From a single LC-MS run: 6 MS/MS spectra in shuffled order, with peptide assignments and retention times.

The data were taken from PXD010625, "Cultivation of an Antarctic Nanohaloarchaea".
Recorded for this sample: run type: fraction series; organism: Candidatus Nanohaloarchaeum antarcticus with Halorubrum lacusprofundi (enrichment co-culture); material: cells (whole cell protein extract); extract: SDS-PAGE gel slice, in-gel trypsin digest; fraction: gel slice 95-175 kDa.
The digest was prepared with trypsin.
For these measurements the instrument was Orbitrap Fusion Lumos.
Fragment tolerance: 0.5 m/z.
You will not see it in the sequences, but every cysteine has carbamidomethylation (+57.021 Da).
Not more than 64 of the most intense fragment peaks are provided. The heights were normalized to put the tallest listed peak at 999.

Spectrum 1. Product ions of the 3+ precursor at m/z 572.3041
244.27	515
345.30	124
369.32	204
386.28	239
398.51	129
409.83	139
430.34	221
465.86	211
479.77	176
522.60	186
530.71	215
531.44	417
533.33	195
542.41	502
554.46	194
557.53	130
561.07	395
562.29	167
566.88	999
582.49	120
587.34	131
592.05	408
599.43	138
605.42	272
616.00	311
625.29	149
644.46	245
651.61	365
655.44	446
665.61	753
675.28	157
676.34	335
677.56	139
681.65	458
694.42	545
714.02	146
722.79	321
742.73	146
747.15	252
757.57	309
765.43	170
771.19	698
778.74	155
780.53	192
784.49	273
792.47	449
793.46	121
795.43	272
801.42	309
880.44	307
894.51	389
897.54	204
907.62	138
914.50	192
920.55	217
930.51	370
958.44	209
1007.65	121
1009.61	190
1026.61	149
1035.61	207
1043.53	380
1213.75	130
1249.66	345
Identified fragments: 386.28 -> y3; 542.41 -> y5; 655.44 -> y6; 784.49 -> y7; 897.54 -> y8; 1026.61 -> y9; 592.05 -> y10^2+; 722.79 -> y12^2+; 801.42 -> y13^2+; 533.33 -> b5; 345.30 -> b6^2+; 409.83 -> b7^2+; 530.71 -> b9^2+; 587.34 -> b10^2+; 616.00 -> b11^2+; 665.61 -> b12^2+; 771.19 -> b14^2+; 369.32 -> y3-NH3; 1009.61 -> y9-NH3; 714.02 -> b13^2+ or y12-H2O^2+
Top hit: GGRFDREIEIGVPNR
Confidence: 99%
RT (min): 28.4

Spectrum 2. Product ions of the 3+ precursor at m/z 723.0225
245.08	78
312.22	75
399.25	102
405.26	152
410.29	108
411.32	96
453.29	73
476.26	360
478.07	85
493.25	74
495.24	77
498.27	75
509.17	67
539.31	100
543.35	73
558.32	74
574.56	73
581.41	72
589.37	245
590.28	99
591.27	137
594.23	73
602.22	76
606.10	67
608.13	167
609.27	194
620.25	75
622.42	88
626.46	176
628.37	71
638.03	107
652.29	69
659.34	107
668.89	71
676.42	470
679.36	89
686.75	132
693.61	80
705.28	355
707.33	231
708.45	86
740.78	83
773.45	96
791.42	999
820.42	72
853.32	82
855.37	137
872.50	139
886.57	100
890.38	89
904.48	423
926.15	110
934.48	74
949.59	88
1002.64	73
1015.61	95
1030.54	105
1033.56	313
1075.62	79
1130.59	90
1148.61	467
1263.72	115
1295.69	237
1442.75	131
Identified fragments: 405.26 -> y3; 476.26 -> y4; 589.37 -> y5; 676.42 -> y6; 791.42 -> y7; 904.48 -> y8; 1033.56 -> y9; 1148.61 -> y10; 1295.69 -> y11; 1442.75 -> y12; 626.46 -> b6; 872.50 -> b8; 1263.72 -> b11; 659.34 -> y6-NH3; 773.45 -> y7-H2O; 886.57 -> y8-H2O; 1130.59 -> y10-H2O; 495.24 -> b5-H2O; 609.27 -> b6-NH3; 707.33 -> b7-H2O; 1002.64 -> b9-NH3; 590.28 -> y5 M+1
Top hit: ENAPTIVFFDEIDSIATER
Confidence: 99%
RT (min): 44.2

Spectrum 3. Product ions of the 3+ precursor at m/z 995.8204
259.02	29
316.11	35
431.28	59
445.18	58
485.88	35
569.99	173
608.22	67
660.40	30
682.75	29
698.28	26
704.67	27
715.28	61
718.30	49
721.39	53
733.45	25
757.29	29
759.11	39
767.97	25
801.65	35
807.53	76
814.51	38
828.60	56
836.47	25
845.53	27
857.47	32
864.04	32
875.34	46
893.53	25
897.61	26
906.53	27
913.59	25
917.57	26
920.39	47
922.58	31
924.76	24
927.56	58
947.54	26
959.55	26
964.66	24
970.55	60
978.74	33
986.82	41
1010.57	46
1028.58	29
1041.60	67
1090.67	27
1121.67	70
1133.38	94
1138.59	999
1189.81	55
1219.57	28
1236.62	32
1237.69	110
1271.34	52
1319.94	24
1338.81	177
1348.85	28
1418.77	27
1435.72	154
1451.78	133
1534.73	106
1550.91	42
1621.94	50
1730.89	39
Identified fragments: 431.28 -> y3; 660.40 -> y5; 807.53 -> y6; 970.55 -> y7; 485.88 -> y7^2+; 1041.60 -> y8; 1138.59 -> y9; 569.99 -> y9^2+; 1237.69 -> y10; 1338.81 -> y11; 1451.78 -> y12; 1550.91 -> y13; 1621.94 -> y14; 1133.38 -> y20^2+; 1189.81 -> y21^2+; 1271.34 -> y22^2+; 316.11 -> b3; 445.18 -> b4; 608.22 -> b5; 721.39 -> b6; 893.53 -> b8; 1236.62 -> b11; 1435.72 -> b13; 718.30 -> b13^2+; 1534.73 -> b14; 924.76 -> b17^2+; 1121.67 -> y9-NH3; 1730.89 -> b16-H2O
Top hit: DAEEYLGDDVEKAVITVPAYFNDKQR
Confidence: 99%
RT (min): 38.4

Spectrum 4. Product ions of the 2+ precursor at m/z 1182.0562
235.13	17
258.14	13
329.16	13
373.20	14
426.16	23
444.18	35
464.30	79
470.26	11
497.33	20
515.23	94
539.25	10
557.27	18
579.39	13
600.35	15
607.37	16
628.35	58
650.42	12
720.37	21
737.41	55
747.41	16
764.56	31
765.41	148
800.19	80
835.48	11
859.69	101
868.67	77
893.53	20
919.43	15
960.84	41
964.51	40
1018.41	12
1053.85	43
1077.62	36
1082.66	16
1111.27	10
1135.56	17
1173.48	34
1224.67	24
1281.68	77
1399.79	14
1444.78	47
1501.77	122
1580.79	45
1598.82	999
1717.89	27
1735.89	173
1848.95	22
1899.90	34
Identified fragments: 464.30 -> y4; 579.39 -> y5; 650.42 -> y6; 764.56 -> y7; 893.53 -> y8; 964.51 -> y9; 1077.62 -> y10; 1224.67 -> y11; 1281.68 -> y12; 1444.78 -> y13; 1501.77 -> y14; 1598.82 -> y15; 800.19 -> y15^2+; 1735.89 -> y16; 868.67 -> y16^2+; 1848.95 -> y17; 960.84 -> y18^2+; 1053.85 -> y20^2+; 258.14 -> b3; 329.16 -> b4; 444.18 -> b5; 515.23 -> b6; 628.35 -> b7; 765.41 -> b8; 1399.79 -> b14; 1899.90 -> b19; 1580.79 -> y15-H2O; 1717.89 -> y16-H2O; 859.69 -> y16-H2O^2+; 426.16 -> b5-H2O; 497.33 -> b6-H2O; 737.41 -> a8
Top hit: AADADAIHPGYGFLAENADFAAR
Confidence: 99%
RT (min): 34.7

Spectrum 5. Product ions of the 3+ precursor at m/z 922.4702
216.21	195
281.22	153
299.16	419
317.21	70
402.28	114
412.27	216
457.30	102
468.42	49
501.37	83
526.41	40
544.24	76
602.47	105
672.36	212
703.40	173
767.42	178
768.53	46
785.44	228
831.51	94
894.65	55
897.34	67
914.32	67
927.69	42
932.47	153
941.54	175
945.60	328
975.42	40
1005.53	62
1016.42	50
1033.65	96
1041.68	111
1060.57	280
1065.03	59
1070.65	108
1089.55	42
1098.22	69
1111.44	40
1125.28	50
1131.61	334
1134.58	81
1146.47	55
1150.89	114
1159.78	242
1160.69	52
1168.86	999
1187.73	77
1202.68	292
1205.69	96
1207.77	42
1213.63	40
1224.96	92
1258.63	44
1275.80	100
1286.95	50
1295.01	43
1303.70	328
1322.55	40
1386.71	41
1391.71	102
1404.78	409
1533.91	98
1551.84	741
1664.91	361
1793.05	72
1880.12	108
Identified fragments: 402.28 -> y3; 501.37 -> y4; 602.47 -> y5; 831.51 -> y7; 945.60 -> y8; 1060.57 -> y9; 1131.61 -> y10; 1202.68 -> y11; 1303.70 -> y12; 1404.78 -> y13; 1551.84 -> y14; 1664.91 -> y15; 1793.05 -> y16; 897.34 -> y16^2+; 1880.12 -> y17; 1168.86 -> y21^2+; 1224.96 -> y22^2+; 1275.80 -> y23^2+; 216.21 -> b2; 317.21 -> b3; 927.69 -> y8-H2O; 1386.71 -> y13-H2O; 767.42 -> y14-H2O^2+; 1159.78 -> y21-H2O^2+; 299.16 -> b3-H2O; 412.27 -> b4-H2O; 672.36 -> b12-H2O^2+
Top hit: NTTIPTEESKIFTTAADNQTTVQVR
Confidence: 99%
RT (min): 32.1

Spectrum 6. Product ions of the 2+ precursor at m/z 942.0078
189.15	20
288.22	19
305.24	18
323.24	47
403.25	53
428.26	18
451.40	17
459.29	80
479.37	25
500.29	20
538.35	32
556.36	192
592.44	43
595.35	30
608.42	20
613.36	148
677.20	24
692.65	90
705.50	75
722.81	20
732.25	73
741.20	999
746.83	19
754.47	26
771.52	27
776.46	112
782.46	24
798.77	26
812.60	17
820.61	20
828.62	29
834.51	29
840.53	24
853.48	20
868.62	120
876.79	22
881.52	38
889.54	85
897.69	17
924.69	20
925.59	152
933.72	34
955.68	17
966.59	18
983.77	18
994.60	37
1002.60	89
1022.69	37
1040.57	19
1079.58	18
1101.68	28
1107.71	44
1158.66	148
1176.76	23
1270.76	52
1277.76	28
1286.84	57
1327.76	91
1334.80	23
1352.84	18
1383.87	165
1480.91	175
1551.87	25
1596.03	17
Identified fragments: 305.24 -> y3; 459.29 -> y5; 556.36 -> y6; 613.36 -> y7; 776.46 -> y8; 889.54 -> y9; 1002.60 -> y10; 1101.68 -> y11; 1158.66 -> y12; 1286.84 -> y13; 1383.87 -> y14; 692.65 -> y14^2+; 1480.91 -> y15; 741.20 -> y15^2+; 876.79 -> y18^2+; 189.15 -> b2; 403.25 -> b4; 500.29 -> b5; 782.46 -> b8; 881.52 -> b9; 994.60 -> b10; 1107.71 -> b11; 1270.76 -> b12; 1327.76 -> b13; 840.53 -> b17^2+; 538.35 -> y6-H2O; 595.35 -> y7-H2O; 754.47 -> a8; 853.48 -> a9
Top hit: MGVDPPKGVLLYGPPGTGK
Confidence: 99%
RT (min): 32.7